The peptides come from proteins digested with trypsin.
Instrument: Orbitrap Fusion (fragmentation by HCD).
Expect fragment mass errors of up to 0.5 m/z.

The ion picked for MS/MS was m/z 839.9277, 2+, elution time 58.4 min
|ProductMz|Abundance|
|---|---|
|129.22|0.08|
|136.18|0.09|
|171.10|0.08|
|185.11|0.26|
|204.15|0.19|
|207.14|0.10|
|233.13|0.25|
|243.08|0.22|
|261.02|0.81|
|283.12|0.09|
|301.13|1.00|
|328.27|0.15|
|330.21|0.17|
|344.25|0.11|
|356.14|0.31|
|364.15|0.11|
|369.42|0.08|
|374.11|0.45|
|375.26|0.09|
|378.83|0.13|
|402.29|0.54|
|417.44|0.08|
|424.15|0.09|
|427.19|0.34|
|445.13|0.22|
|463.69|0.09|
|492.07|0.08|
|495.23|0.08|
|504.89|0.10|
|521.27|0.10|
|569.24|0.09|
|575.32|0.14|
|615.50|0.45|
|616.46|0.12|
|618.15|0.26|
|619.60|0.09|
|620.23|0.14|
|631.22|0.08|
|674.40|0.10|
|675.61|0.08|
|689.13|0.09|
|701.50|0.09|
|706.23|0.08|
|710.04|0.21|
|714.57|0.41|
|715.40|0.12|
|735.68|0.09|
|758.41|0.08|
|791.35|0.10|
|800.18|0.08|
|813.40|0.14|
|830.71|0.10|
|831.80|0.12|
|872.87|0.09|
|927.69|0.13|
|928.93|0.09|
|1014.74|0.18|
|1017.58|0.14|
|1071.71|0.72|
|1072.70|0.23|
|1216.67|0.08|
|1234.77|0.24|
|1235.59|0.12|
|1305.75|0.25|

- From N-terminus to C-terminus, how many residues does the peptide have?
  Peptide length = 17 residues.

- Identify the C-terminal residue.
  K (lysine).

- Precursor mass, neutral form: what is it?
  1677.841 Da, from (m/z − 1.00728) × 2.

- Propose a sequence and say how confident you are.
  {"EMIAYGSNVVGGVTPGK": "99%"}

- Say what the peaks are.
  129.22 y1-H2O, 136.18 Imm-Y, 204.15 y2, 233.13 a2, 243.08 b2-H2O, 261.02 b2, 283.12 y3-H2O, 301.13 y3, 356.14 b3-H2O, 374.11 b3, 375.26 b3 isotope, 402.29 y4, 417.44 a4, 427.19 b4-H2O, 445.13 b4, 615.50 y7, 616.46 y7 isotope, 618.15 y13++, 710.04 y15++, 714.57 y8, 715.40 y8 isotope, 813.40 y9, 927.69 y10, 1014.74 y11, 1071.71 y12, 1072.70 y12 isotope, 1216.67 y13-H2O, 1234.77 y13, 1235.59 y13 isotope, 1305.75 y14

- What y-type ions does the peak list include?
  y2, y3, y4, y7, y8, y9, y10, y11, y12, y13, y14 and y15.

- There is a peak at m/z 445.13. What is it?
  At m/z 445.13: b4, corresponding to the first 4 residues (EMIA), charge 1+.

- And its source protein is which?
  Succinate--CoA ligase [ADP-forming] subunit alpha (mtkB, A0A1S1P988), residues 27 to 43.

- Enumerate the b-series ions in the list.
  b2, b3 and b4.